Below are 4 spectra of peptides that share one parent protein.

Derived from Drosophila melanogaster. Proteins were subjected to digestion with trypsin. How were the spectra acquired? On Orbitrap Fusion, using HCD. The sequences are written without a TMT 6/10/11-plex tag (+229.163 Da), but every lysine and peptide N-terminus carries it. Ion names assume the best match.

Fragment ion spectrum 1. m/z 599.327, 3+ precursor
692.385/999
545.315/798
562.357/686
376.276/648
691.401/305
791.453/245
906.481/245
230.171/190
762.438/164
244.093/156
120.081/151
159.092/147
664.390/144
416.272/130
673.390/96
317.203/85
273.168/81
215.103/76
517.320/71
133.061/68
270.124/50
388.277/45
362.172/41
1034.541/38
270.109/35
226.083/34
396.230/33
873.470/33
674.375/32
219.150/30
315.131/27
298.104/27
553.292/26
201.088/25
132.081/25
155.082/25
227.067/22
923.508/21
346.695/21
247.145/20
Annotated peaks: 376.276 y1 | 562.357 y2 | 691.401 y3 | 762.438 y4 | 317.203 b1 | 416.272 b2 | 545.315 b3 | 692.385 b4 | 791.453 b5 | 906.481 b6 | 1034.541 b7 | 273.168 y2-17^2 | 673.390 y3-18 | 873.470 y5-17 | 674.375 b4-18 | 388.277 a2 | 517.320 a3 | 664.390 a4 | 201.088 internal AE | 215.103 internal VD | 219.150 internal FV-28 | 244.093 internal DQ | 247.145 internal FV | 315.131 internal DQA | 362.172 internal FVD | 120.081 imm F | 159.092 imm W | 230.171 intact tag
Hits: {"SVEFVDQAEWK": "very strong"}

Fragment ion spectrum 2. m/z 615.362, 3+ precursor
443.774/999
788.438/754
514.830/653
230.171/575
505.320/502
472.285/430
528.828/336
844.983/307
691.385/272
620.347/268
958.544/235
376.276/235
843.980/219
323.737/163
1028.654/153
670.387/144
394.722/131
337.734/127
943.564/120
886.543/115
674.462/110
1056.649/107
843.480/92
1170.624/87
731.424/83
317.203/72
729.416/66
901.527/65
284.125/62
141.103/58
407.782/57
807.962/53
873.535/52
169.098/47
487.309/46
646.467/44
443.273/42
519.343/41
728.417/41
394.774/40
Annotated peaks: 376.276 y1 | 505.320 y2 | 620.347 y3 | 691.385 y4 | 788.438 y5 | 394.722 y5^2 | 901.527 y6 | 958.544 y7 | 1170.624 y9 | 317.203 b1 | 674.462 b2 | 337.734 b2^2 | 886.543 b4 | 443.774 b4^2 | 943.564 b5 | 472.285 b5^2 | 1056.649 b6 | 528.828 b6^2 | 670.387 b9^2 | 487.309 y2-18 | 646.467 a2 | 1028.654 a6 | 141.103 internal PA-28 | 169.098 internal PA | 284.125 internal PAD | 230.171 intact tag
Hits: {"SKPDGLPADEK": "very strong"}

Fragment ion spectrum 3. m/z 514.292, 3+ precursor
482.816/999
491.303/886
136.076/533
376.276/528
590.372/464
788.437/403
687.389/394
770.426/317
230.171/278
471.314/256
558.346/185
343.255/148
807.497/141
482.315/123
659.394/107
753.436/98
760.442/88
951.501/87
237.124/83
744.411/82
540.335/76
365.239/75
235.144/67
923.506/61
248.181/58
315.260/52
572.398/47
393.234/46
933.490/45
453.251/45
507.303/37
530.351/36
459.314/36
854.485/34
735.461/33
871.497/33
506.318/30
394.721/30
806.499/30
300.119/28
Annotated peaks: 376.276 y1 | 491.303 y2 | 590.372 y3 | 753.436 y4 | 854.485 y5 | 343.255 b1 | 471.314 b2 | 558.346 b3 | 687.389 b4 | 788.437 b5 | 951.501 b6 | 540.335 b3-18 | 770.426 b5-18 | 933.490 b6-18 | 315.260 a1 | 530.351 a3 | 659.394 a4 | 760.442 a5 | 923.506 a6 | 136.076 imm Y | 230.171 intact tag
Hits: {"IQSETYVDK": "very strong"}

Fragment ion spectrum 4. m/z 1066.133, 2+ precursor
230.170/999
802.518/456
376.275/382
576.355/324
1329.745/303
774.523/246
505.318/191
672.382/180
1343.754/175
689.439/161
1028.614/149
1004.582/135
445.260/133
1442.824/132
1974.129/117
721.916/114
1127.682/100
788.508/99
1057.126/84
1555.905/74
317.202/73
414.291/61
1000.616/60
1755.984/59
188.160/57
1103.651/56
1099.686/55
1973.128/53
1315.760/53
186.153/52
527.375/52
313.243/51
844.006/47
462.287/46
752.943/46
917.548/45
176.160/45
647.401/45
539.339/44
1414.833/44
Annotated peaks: 376.275 y1 | 505.318 y2 | 576.355 y3 | 689.439 y4 | 788.508 y5 | 917.548 y6 | 1004.582 y7 | 1103.651 y8 | 1329.745 y10 | 844.006 y11^2 | 317.202 b1 | 445.260 b2 | 802.518 b3 | 1028.614 b5 | 1127.682 b6 | 1343.754 b8 | 672.382 b8^2 | 1442.824 b9 | 721.916 b9^2 | 1555.905 b10 | 1755.984 b12 | 774.523 a3 | 1000.616 a5 | 1099.686 a6 | 1315.760 a8 | 1414.833 a9 | 1057.126 precursor-18^2 | 230.170 intact tag
Hits: {"SQKPEVSEVIAEK": "very strong"}

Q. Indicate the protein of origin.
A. Stretchin-Mlck, isoform U (Strn-Mlck, A0A0B4KG35).